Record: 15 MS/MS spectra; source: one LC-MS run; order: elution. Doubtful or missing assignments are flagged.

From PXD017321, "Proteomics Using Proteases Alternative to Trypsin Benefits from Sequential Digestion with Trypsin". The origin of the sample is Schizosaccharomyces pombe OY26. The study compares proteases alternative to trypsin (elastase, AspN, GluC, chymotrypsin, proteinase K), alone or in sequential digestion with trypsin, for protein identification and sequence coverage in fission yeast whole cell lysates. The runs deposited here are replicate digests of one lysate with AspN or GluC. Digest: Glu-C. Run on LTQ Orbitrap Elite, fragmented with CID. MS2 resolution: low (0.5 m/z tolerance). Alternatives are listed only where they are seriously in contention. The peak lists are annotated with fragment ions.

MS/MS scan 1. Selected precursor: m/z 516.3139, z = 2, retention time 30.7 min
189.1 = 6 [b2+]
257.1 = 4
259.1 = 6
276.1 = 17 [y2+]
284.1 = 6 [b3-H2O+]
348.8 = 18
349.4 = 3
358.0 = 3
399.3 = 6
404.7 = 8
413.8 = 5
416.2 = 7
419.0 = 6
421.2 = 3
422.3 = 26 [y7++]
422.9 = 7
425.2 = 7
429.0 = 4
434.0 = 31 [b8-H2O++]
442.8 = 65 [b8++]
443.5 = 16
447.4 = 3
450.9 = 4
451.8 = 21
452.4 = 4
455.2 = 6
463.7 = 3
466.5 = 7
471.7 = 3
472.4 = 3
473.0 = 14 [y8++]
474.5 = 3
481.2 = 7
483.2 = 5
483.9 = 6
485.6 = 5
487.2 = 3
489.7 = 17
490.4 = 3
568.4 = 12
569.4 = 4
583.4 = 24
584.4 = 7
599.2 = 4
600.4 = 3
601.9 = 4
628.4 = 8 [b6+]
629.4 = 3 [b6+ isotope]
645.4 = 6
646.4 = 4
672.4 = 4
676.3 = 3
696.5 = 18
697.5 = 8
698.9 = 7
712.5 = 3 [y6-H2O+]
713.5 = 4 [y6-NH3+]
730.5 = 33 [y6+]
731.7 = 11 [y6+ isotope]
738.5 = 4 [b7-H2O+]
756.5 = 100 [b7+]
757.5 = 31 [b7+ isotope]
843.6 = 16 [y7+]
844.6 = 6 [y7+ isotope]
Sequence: STIGRLKKE
Est. probability: 98%
Theoretical neutral mass: 1030.6135 Da
Share of listed intensity explained: 55%
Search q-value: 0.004

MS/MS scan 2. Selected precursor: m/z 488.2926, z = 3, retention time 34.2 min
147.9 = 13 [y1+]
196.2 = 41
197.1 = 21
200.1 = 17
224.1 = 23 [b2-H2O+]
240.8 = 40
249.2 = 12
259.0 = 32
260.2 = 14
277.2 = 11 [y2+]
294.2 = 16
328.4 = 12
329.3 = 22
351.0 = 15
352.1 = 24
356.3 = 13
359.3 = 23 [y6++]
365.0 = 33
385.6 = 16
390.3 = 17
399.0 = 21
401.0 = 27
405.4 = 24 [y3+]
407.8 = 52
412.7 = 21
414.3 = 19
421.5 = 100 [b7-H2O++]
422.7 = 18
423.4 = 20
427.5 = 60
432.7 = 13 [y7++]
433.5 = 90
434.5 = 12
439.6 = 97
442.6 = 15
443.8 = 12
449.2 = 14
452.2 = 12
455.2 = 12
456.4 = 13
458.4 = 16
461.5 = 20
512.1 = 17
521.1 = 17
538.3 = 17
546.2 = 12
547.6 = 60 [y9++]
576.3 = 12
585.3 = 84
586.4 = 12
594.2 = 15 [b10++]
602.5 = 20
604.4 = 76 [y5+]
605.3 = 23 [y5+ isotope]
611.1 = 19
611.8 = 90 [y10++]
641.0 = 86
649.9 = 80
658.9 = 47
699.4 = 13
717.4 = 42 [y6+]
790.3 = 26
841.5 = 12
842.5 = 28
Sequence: QIKKTFLKAKEE
Est. probability: 99%
Theoretical neutral mass: 1461.8555 Da
Share of listed intensity explained: 27%
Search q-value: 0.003

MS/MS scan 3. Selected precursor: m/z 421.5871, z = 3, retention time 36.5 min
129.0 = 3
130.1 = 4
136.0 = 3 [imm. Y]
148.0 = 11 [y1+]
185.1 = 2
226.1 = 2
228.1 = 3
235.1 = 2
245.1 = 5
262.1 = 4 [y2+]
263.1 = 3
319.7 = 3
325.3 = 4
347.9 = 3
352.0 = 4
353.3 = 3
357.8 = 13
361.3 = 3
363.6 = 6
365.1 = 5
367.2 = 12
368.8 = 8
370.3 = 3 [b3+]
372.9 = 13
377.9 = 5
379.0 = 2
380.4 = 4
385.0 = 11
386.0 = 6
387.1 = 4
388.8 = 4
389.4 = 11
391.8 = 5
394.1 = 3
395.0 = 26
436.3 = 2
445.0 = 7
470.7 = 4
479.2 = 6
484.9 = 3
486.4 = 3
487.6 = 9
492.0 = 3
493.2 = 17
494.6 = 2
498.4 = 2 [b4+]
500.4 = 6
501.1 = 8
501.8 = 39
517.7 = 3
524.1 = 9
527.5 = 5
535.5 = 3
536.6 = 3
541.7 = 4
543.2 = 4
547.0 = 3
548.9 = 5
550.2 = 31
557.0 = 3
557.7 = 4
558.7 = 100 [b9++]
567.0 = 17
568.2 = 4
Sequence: KIQKKYVINE
Est. probability: 95%
Theoretical neutral mass: 1261.7394 Da
Share of listed intensity explained: 24%
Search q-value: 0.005

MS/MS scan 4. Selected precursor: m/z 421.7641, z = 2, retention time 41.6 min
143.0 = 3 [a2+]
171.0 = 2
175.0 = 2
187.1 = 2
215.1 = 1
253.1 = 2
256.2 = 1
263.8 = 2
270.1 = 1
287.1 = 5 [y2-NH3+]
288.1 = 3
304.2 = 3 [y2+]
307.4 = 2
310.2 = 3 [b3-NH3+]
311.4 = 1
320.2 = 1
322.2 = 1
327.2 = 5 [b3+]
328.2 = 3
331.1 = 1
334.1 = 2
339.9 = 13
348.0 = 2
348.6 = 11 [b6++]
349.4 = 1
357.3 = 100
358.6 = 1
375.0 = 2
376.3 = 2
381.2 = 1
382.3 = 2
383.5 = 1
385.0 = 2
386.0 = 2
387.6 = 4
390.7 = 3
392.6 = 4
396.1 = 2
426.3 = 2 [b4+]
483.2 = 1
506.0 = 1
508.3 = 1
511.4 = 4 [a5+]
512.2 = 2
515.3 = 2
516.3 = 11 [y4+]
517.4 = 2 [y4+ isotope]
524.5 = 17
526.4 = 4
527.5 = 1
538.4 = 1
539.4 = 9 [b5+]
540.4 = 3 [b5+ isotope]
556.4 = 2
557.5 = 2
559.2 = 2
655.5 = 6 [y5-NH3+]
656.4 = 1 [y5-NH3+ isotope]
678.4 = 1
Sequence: GLRVIRE
Est. probability: 80%

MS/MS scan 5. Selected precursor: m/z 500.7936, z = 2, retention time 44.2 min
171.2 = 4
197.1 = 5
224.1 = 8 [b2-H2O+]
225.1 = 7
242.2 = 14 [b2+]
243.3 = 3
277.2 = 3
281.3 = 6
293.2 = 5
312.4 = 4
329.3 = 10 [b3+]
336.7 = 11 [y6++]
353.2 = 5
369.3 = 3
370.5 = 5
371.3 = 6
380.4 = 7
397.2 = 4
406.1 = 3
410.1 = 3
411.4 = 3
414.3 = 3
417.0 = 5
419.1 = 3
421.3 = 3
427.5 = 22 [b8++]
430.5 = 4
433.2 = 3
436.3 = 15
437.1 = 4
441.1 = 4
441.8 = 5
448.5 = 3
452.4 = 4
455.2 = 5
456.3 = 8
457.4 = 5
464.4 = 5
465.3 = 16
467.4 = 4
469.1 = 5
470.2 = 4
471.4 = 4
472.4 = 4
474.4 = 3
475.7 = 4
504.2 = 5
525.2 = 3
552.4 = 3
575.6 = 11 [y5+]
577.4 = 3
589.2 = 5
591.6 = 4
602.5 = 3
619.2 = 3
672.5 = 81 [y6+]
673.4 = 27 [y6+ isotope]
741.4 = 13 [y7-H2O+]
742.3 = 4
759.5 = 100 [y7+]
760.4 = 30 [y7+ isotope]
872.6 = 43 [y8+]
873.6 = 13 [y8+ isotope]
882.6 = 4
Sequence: KLSPASLRE
Est. probability: 98%
Theoretical neutral mass: 999.5713 Da
Share of listed intensity explained: 61%
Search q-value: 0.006

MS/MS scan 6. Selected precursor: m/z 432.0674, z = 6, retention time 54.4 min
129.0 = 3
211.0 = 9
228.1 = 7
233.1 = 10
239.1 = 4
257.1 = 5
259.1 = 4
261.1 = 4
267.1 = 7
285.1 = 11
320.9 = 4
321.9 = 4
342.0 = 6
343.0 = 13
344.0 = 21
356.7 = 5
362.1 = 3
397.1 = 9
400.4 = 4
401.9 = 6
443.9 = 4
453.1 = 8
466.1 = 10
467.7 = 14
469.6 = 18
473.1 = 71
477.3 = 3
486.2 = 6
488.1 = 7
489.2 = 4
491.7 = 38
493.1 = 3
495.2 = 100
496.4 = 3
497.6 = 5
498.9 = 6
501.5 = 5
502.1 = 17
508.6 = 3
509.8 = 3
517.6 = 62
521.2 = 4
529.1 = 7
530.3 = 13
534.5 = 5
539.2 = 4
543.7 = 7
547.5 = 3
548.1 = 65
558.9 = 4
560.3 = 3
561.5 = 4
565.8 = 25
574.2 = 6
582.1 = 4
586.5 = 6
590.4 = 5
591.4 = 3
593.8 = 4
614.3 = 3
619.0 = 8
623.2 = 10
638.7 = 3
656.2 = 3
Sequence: unknown

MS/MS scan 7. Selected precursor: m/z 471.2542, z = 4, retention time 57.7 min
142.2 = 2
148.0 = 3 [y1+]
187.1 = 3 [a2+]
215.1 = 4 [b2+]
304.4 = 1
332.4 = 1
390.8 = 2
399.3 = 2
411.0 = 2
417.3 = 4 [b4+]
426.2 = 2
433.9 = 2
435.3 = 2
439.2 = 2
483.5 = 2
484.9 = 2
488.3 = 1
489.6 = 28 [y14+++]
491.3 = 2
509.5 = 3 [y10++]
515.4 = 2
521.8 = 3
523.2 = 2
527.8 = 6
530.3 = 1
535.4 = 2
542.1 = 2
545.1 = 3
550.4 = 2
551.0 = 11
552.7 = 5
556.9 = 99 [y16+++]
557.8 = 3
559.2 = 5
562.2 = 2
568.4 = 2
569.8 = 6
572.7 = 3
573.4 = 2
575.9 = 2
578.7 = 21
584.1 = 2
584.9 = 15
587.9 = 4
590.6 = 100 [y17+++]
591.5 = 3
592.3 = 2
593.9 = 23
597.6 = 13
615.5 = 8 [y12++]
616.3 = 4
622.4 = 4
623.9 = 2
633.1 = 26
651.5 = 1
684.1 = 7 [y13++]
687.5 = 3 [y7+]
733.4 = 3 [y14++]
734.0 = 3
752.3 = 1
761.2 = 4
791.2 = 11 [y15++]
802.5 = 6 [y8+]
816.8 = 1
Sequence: ITSDVHLVSKDAKVGPSE
Est. probability: 98%
Theoretical neutral mass: 1880.9844 Da
Share of listed intensity explained: 57%
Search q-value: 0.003

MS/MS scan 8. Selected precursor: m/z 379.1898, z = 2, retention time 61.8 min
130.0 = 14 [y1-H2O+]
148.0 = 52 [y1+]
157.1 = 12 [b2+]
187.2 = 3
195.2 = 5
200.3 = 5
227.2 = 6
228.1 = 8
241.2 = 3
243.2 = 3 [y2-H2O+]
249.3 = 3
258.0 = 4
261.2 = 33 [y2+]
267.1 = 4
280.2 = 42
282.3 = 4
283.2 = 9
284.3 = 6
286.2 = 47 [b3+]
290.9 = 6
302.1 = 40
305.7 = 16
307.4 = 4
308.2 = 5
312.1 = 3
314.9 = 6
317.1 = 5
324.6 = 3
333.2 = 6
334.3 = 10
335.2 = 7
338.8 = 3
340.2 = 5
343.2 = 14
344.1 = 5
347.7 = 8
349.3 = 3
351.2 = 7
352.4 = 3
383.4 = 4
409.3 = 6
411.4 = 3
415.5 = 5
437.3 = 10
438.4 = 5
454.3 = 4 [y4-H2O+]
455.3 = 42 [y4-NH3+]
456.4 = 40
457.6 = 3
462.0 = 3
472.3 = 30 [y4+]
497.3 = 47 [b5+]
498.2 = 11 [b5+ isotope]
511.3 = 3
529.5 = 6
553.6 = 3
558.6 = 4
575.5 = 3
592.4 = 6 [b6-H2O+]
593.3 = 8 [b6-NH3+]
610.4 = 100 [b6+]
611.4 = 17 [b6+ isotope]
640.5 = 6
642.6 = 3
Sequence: VGEPNLE
Est. probability: 90%
Theoretical neutral mass: 756.3654 Da
Share of listed intensity explained: 54%
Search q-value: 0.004

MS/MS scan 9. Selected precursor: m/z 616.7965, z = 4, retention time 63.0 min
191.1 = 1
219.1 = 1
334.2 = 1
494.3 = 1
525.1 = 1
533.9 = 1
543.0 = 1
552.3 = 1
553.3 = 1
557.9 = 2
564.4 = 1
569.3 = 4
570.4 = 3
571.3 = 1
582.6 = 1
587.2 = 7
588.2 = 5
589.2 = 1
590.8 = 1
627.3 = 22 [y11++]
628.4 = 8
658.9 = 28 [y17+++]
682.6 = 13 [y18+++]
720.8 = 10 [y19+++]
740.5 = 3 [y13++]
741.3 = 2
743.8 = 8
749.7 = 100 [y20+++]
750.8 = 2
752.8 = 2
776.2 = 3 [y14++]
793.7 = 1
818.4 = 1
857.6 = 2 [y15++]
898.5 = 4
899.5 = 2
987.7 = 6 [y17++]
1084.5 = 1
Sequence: SMSNAPYYAPKNRFGAKYGNVE
Est. probability: 95%
Theoretical neutral mass: 2463.1641 Da
Share of listed intensity explained: 73%
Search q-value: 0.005

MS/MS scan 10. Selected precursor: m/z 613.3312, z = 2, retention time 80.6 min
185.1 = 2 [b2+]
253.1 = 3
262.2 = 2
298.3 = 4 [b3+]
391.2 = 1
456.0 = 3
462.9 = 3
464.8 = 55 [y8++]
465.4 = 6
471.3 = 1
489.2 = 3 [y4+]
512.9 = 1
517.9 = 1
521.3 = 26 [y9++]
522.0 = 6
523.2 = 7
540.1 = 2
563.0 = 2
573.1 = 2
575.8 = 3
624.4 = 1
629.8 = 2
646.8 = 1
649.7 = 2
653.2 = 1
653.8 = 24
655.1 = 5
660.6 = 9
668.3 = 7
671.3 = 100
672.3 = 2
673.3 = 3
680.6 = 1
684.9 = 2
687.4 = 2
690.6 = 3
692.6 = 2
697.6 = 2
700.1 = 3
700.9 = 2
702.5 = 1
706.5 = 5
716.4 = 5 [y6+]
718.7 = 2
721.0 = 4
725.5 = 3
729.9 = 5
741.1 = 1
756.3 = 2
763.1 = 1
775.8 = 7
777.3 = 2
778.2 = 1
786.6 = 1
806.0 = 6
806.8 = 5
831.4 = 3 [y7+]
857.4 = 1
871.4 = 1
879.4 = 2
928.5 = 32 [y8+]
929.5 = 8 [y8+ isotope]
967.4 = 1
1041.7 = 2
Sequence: ALLPDLNNARE
Est. probability: 95%
Theoretical neutral mass: 1224.6463 Da
Share of listed intensity explained: 34%
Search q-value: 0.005

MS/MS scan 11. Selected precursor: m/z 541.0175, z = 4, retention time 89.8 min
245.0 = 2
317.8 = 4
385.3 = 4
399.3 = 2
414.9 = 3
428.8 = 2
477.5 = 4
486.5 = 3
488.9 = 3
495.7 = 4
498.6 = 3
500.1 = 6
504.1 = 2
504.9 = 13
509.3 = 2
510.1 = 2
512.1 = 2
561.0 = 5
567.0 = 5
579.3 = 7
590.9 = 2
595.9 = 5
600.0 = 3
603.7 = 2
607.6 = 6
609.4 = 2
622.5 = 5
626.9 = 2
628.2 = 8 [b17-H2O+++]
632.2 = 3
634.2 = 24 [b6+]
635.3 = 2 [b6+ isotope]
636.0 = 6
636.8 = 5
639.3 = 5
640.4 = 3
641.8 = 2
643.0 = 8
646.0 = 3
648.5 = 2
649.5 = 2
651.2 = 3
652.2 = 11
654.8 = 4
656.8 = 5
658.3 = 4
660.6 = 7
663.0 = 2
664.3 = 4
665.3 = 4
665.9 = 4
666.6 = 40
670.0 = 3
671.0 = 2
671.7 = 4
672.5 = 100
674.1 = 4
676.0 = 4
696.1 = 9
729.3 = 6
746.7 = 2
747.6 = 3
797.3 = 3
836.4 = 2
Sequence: TAKFADYMKTLGEKLSDNE
Est. probability: 85%
Theoretical neutral mass: 2160.0409 Da
Share of listed intensity explained: 8%
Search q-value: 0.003

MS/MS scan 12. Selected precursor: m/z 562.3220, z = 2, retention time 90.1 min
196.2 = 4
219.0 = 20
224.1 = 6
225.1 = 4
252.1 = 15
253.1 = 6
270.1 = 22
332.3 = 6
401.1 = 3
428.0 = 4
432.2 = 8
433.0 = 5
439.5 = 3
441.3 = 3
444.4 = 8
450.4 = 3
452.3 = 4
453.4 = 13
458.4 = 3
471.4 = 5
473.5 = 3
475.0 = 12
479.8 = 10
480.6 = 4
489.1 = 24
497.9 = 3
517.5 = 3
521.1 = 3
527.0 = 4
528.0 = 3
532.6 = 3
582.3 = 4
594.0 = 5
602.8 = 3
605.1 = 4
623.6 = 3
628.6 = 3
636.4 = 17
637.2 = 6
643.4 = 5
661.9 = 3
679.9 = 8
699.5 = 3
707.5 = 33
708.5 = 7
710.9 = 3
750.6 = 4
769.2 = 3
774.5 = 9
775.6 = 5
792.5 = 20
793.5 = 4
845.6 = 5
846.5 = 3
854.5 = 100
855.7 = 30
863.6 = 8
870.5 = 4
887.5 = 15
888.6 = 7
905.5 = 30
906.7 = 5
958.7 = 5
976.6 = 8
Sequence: none found

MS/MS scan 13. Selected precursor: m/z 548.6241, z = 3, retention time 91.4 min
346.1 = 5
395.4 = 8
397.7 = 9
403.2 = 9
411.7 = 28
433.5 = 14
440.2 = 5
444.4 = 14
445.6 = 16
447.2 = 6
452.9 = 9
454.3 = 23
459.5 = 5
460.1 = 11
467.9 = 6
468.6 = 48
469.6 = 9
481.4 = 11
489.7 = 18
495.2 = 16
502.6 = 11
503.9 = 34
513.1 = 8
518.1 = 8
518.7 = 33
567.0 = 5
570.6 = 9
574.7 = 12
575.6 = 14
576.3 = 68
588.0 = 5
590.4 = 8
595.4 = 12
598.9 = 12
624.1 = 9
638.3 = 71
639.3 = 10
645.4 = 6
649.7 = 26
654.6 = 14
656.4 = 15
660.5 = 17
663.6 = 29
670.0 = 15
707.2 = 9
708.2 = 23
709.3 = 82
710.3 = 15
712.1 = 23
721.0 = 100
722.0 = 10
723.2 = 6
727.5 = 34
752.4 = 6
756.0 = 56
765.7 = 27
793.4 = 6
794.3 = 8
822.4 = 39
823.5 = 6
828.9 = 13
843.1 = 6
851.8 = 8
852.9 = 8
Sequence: none found

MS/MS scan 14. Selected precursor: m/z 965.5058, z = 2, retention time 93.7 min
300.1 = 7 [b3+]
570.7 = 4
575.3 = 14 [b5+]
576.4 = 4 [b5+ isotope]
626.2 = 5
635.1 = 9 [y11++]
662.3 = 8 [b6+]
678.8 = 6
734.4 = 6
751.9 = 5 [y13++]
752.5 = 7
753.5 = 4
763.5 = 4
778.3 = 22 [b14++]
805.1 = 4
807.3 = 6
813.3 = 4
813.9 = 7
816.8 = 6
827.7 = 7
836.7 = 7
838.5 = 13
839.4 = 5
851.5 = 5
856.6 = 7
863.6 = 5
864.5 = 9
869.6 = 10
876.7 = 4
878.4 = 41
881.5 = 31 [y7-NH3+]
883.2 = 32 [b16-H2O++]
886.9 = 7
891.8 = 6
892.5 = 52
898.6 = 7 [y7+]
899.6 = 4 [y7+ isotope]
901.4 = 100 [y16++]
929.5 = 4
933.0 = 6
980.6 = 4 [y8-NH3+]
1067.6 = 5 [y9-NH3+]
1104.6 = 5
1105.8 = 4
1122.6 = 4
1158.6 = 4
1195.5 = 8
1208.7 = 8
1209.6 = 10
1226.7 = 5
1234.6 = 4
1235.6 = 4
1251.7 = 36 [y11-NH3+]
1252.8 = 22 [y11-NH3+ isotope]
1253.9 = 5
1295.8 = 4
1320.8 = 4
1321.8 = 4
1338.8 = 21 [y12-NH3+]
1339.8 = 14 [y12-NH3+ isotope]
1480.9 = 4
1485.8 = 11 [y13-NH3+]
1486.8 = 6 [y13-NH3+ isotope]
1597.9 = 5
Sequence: (+42.01)-SGIQFSPSSVPLRRVEE
Est. probability: 99%
Theoretical neutral mass: 1928.9956 Da
Share of listed intensity explained: 52%
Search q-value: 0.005

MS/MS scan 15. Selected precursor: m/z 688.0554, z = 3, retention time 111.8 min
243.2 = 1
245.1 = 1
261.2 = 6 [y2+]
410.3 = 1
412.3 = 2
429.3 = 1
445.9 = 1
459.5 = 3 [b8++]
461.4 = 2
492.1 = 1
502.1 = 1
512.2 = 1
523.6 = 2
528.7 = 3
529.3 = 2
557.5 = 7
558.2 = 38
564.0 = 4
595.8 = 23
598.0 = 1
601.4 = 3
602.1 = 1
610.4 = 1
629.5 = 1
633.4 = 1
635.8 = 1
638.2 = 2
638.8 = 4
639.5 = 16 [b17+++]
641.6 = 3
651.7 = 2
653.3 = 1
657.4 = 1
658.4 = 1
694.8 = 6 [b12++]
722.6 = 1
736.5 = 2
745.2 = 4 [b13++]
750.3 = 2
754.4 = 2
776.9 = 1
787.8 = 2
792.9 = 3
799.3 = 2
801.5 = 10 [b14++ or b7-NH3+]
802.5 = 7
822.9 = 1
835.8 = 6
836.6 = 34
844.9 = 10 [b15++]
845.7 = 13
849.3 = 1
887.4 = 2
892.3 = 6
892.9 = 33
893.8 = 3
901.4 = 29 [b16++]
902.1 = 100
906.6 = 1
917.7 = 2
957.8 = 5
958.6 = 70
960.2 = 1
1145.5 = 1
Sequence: YIKDGKIVPMEITISLLE
Est. probability: 98%
Theoretical neutral mass: 2061.1432 Da
Share of listed intensity explained: 17%
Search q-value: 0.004